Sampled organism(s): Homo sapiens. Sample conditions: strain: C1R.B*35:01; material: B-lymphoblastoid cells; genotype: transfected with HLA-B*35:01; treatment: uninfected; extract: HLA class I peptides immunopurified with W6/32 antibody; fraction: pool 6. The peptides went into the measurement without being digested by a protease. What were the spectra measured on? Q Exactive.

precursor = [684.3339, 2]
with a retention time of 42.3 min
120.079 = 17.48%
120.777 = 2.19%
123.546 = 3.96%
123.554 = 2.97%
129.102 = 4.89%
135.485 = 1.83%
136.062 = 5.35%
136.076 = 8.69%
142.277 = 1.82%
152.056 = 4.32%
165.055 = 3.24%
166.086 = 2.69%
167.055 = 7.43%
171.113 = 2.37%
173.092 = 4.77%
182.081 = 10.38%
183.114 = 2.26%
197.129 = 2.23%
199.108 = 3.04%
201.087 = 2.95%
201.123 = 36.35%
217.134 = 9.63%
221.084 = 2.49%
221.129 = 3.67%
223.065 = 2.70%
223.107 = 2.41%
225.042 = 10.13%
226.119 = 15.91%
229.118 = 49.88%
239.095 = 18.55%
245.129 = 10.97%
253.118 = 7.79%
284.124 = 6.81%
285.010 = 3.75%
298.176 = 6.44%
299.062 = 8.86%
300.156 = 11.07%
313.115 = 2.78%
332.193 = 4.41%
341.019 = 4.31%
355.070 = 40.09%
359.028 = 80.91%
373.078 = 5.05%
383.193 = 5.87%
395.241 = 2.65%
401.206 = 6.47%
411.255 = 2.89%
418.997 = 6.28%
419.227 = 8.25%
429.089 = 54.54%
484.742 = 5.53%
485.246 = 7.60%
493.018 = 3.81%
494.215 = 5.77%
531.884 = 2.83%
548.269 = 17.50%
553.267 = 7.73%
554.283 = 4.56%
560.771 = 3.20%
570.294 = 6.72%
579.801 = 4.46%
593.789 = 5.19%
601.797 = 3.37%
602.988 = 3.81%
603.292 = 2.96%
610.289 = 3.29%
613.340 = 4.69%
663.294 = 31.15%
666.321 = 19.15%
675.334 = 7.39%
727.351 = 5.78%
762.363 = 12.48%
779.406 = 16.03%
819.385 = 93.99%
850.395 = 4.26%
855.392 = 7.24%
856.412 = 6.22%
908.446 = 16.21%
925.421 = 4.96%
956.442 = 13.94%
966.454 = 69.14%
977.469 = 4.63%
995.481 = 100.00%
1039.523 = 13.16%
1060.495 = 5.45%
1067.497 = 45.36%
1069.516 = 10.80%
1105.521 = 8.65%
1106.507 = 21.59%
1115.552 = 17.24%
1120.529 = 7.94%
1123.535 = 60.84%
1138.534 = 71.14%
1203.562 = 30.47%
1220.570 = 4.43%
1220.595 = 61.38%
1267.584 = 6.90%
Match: FPQSELGRAEAY
Estimated confidence: 99%
Modifications: none
Chemical formula: C61H90N16O20
Precursor error: +1.1 ppm
Intensity explained: 33%
Bonds covered: 8 of 11
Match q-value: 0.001
Source protein: DNA-directed RNA polymerase I subunit RPA1 (POLR1A, O95602)
Organism: Homo sapiens
Order taken from the database: G7-E10
Peak identities: imm F at 120.079, imm Y at 136.076, y1 at 182.081, a2 at 217.134, b2 at 245.129, y2 at 253.118, internal-ELG at 300.156, b9-NH3²⁺ at 485.246, y10-H2O²⁺ at 553.267, y11-H2O²⁺ at 601.797, y6 at 666.321, precursor-H2O²⁺ at 675.334, y7 at 779.406, y8 at 908.446, y9-H2O at 977.469, y9 at 995.481, y10-H2O at 1105.521, y10-NH3 at 1106.507, b10 at 1115.552, y10 at 1123.535, y11-NH3 at 1203.562, y11 at 1220.595